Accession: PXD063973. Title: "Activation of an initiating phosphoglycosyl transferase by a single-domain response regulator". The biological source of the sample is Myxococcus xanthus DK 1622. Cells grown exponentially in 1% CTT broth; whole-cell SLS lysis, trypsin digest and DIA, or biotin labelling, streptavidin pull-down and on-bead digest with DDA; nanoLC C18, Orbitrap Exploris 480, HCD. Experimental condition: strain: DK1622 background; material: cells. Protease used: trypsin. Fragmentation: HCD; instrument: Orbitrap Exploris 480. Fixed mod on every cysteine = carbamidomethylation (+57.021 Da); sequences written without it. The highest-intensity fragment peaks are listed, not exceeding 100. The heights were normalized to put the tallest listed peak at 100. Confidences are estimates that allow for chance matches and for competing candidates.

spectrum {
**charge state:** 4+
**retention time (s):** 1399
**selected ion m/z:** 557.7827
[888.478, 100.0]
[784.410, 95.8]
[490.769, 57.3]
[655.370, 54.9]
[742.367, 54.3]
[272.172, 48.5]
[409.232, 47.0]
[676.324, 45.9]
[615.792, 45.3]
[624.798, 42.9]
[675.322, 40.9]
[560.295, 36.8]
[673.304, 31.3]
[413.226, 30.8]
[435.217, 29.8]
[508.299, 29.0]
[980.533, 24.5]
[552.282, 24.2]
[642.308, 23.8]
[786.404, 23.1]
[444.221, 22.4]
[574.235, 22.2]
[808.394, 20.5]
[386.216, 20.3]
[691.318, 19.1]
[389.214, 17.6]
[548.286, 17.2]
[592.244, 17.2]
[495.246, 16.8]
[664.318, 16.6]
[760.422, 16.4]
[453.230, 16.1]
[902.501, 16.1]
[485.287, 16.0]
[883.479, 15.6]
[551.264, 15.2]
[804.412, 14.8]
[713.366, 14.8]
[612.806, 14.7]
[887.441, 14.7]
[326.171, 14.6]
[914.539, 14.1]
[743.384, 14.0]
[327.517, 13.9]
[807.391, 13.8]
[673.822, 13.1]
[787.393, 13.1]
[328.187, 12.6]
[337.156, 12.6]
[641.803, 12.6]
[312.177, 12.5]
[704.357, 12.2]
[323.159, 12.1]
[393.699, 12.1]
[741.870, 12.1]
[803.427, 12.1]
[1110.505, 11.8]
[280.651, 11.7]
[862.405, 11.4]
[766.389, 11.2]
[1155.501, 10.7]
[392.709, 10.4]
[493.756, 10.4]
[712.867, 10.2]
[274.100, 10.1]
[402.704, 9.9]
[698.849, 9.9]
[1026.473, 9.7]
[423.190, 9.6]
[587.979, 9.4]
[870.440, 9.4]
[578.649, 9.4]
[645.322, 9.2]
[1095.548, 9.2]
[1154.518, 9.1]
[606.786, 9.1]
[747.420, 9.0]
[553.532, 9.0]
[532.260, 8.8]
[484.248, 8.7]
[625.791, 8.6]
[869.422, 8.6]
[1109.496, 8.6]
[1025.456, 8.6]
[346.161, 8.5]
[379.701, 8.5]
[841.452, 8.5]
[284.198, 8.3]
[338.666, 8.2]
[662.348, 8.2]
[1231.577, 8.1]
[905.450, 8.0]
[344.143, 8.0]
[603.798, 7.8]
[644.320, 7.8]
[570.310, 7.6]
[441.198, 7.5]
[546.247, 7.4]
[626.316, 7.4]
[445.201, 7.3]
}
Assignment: ETSHHVLTVEDPVEFVHPR (prob. 0.99)
Elemental formula: C99H150N28O31
Monoisotopic mass: 2227.1022 Da
Precursor error: -0.2 ppm
Intensity explained: 46%
Taxon: Myxococcus xanthus
Measured neutral mass: 2227.102 Da
Residues whose order the peaks leave open: E1-H5, P18-R19
Matched peaks: 272.17 is y2+, 326.17 is int PVE, 327.52 is y8+++, 328.19 is y5++, 337.16 is b6-H2O++, 344.14 is int VED, 346.16 is b6++, 392.71 is y6++, 393.70 is b7-H2O++, 402.70 is b7++, 409.23 is y3+, 441.20 is int VEDP, 444.22 is b8-H2O++, 453.23 is b8++, 490.77 is y8++, 493.76 is b9-H2O++, 508.30 is y4+, 548.29 is y9++, 553.53 is prec-NH3++++, 574.24 is b5-H2O+, 592.24 is b5+, 603.80 is y10-H2O++, 612.81 is y10++, 615.79 is b11-H2O++, 624.80 is b11++, 655.37 is y5+, 664.32 is b12-H2O++, 673.30 is b6-H2O+, 691.32 is b6+, 704.36 is y12-NH3++, 712.87 is y12++, 713.37 is y12++ iso1, 784.41 is y6+, 883.48 is y7+, 887.44 is b8-H2O+, 905.45 is b8+, 980.53 is y8+, 1095.55 is y9+
Likely interfering peptide: GESLKEYWDFTHR/3 at m/z 556.60, with 312.18 is y2+, 413.23 is y3+, 560.30 is y4+, 675.32 is y5+, 807.39 is b7+